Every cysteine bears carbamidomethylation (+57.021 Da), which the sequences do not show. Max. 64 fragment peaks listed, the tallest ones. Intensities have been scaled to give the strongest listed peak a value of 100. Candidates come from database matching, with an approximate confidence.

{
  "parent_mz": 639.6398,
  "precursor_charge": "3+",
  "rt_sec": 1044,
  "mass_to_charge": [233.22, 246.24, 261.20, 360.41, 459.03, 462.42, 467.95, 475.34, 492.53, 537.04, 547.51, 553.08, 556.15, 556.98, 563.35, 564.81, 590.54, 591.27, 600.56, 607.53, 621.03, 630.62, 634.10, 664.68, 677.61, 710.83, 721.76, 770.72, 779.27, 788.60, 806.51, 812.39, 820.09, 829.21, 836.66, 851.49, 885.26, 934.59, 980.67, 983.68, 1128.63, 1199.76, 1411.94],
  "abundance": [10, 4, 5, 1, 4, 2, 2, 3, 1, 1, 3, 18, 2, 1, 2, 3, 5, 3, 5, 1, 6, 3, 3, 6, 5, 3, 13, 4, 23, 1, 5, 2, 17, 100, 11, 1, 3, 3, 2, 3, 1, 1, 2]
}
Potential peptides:
#1 FIVDN[+0.9840]KAGHQENTSEAR (confidence 98%)
PTMs: deamidation on N5
Formula: C80H125N25O30
Calculated monoisotopic mass: 1915.9024 Da
Error: -2.5 ppm
Order taken from the database: F1-I2, G8-H9, N12-T13, S14-E15, A16-R17
Annotated peaks:
  246.24 y(2)
  462.42 y(4)
  677.61 y(6)
  806.51 y(7)
  934.59 y(8)
  1128.63 y(10)
  564.81 y(10)(2+)
  1199.76 y(11)
  600.56 y(11)(2+)
  664.68 y(12)(2+)
  721.76 y(13)(2+)
  779.27 y(14)(2+)
  829.21 y(15)(2+)
  553.08 y(15)(3+)
  261.20 b(2)
  360.41 b(3)
  475.34 b(4)
  590.54 b(5)
  983.68 b(9)
  621.03 b(11)(2+)
  836.66 b(15)(2+)
  459.03 y(8)-H2O(2+)
  770.72 y(14)-H2O(2+)
  820.09 y(15)-H2O(2+)
  233.22 a(2)
  634.10 prec-H2O(3+)

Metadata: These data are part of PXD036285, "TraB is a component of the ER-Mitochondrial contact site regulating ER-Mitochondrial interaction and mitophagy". The sample comes from Arabidopsis thaliana. Tandem affinity purification of a tagged ER protein (VAP27-1) from Arabidopsis cell suspension cultures to find interacting proteins, including the mitochondrial TraB family protein. Experimental condition: material: cell suspension culture; strain: PSB-D. Cleaved with trypsin. Which instrument? LTQ Orbitrap Velos. Fragment m/z values are accurate only to about 0.5.